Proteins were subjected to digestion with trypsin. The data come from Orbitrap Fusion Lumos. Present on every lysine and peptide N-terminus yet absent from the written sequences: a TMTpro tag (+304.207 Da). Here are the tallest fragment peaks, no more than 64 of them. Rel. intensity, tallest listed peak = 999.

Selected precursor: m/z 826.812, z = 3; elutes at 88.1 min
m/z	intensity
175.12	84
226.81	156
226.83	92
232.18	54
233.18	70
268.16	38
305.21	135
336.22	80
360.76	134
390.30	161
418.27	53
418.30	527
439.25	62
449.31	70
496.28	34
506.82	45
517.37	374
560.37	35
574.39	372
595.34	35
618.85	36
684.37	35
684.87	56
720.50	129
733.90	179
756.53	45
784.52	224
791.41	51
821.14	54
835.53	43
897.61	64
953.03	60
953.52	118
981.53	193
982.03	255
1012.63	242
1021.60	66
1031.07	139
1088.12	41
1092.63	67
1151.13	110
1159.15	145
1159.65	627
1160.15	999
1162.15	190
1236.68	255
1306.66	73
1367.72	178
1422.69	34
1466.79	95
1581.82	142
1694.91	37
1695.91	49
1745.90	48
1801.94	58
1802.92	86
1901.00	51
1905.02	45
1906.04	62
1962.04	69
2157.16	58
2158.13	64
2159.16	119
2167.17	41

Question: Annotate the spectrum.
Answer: y1 175.12; internal GPL 268.16; tag ion 305.21; y3^2+ 360.76; a1 390.30; y4^2+ 418.27; b1 418.30; internal PLID 439.25; b2 517.37; b3 574.39; y9^2+ 618.85; y10^2+ 684.37; y10^2+ iso1 684.87; y3 720.50; y11^2+ 733.90; a5 756.53; b5 784.52; y12^2+ 791.41; precursor-17^3+ 821.14; y4 835.53; b6 897.61; y15^2+ 953.03; y15^2+ iso1 953.52; y16^2+ 981.53; y16^2+ iso1 982.03; b7 1012.63; y6 1021.60; y17^2+ 1031.07; y7 1092.63; y9 1236.68; y10 1367.72; y11 1466.79; y12 1581.82; y13 1694.91; y13 iso1 1695.91; y15 1905.02; y15 iso1 1906.04

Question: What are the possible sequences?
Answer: LVGPLIDVMGSAGEDLKR
Confidence in the match: confident, 99%

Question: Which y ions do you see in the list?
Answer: y1, y3, y4, y6, y7, y9, y10, y11, y12, y13, y15, y16 and y17.

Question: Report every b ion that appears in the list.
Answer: b1, b2, b3, b5, b6 and b7.